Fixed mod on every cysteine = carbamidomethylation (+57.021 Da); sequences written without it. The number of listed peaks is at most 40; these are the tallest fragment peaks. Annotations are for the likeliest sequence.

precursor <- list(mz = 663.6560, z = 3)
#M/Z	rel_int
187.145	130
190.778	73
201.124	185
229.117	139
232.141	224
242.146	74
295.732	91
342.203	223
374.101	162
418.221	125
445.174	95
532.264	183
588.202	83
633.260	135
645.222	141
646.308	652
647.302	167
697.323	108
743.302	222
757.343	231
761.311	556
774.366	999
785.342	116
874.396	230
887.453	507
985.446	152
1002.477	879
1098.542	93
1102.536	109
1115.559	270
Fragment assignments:
774.366	y6
1002.477	y8
646.308	y5
761.311	b7
887.453	y7
1115.559	y9
757.343	y6-NH3
874.396	b8
232.141	y2
342.203	internal LLD
743.302	b7-H2O
201.124	internal LD-CO
532.264	y4
374.101	b3-NH3
985.446	y8-NH3
645.222	b6-NH3
229.117	internal LD
418.221	y3
1098.542	y9-NH3
588.202	b5-NH3
Matches:
1. QDM(+15.99)VDGVLLDIQNNWGR - almost certain
PTMs: oxidation on M3
Chemical formula: C84H133N25O29S
Calculated monoisotopic mass: 1987.9422 Da
Error: +2.0 ppm
Matched intensity: 85%
Backbone bonds with an ion: 9 of 16
Source protein: glutathione transferase (RvY_16447-1, A0A1D1VZB8)
Protein positions: 96-112
Taxon: Ramazzottius varieornatus
Measured neutral mass: 1987.946 Da

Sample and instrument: The study's record names Ramazzottius varieornatus and Hypsibius exemplaris. Sample conditions: material: storage cells; treatment: starved 48 h. Digestion enzyme: trypsin. Instrument: Orbitrap Exploris 480 (fragmentation by HCD).